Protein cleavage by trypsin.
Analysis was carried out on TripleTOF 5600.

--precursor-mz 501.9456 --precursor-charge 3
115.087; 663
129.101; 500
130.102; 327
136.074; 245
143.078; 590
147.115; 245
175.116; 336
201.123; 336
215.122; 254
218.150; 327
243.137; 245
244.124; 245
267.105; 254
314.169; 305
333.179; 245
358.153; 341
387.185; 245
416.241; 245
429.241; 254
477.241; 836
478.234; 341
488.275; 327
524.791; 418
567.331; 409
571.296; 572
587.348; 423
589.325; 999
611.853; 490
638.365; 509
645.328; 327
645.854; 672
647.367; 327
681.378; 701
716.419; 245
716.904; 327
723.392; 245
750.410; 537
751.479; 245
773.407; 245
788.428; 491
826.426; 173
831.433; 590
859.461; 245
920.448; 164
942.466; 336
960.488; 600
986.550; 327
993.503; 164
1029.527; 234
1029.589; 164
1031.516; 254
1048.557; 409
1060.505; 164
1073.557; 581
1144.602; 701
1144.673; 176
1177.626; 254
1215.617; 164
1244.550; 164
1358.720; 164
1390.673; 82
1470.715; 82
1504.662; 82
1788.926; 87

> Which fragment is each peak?
147.115 y1 | 218.150 y2 | 333.179 y3 | 788.428 y7 | 524.791 y9^2 | 1177.626 y10 | 589.325 y10^2 | 645.854 y11^2 | 681.378 y12^2 | 716.904 y13^2 | 773.407 b8 | 201.123 y2-NH3 | 115.087 a2

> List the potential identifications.
AAALEFLGRLEDAK
Confidence: confident, 99%
Runners-up: none close